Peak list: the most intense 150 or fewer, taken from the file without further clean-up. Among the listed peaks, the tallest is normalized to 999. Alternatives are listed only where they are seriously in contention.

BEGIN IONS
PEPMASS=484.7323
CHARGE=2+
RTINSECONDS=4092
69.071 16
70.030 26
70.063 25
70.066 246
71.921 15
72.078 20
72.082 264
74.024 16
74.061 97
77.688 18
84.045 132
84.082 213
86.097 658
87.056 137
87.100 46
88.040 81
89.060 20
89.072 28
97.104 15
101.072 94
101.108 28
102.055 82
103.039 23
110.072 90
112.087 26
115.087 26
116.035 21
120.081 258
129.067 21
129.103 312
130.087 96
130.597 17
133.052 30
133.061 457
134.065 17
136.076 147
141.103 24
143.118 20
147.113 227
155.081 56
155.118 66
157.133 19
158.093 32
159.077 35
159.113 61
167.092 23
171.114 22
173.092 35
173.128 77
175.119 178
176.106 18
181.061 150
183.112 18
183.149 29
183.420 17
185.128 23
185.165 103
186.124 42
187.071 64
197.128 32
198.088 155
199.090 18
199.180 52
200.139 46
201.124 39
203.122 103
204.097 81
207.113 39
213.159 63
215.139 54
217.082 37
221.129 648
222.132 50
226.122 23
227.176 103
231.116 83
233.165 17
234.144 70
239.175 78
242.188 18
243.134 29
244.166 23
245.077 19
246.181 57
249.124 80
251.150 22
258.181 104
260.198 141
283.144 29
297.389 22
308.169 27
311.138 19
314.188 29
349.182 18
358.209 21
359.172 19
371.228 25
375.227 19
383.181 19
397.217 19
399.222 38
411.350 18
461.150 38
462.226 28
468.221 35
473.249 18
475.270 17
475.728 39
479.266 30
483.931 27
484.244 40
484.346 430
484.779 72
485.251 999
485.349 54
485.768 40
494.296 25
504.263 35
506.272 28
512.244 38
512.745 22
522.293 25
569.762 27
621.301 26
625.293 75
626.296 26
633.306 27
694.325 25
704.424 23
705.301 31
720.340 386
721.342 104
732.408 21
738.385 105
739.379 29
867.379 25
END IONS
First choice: TFSEEDLK, confident
Modified residues: none
Formula: C42H65N9O17
Precursor mass error: +0.2 ppm
Share of listed intensity explained: 36%
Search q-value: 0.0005
Protein: rRNA biogenesis protein RRP5 (RRP5, Q05022)
Order taken from the database: T1-F2
Fragment ions: 74.061: a1, 84.045: Imm-E-H2O, 84.082: Imm-K-NH3, 86.097: Imm-L/I, 87.100: Imm-L/I iso1, 88.040: Imm-D, 101.108: Imm-K, 102.055: Imm-E, 120.081: Imm-F, 129.103: y1-H2O, 130.087: y1-NH3, 147.113: y1, 221.129: a2, 222.132: a2 iso1, 231.116: b2-H2O, 242.188: y2-H2O, 249.124: b2, 260.198: y2, 375.227: y3, 461.150: int SEED, 475.728: parent-H2O++, 504.263: y4, 633.306: y5, 720.340: y6, 721.342: y6 iso1

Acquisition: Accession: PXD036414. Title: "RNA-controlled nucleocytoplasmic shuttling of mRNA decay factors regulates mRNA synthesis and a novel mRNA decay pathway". Derived from Saccharomyces cerevisiae. Experimental condition: treatment: anti-FLAG pull-down (bait Xrn1-FLAG); extract: SDS-PAGE in-gel tryptic digest. Digestion enzyme: trypsin. Note that the data were acquired on Q Exactive with HCD fragmentation.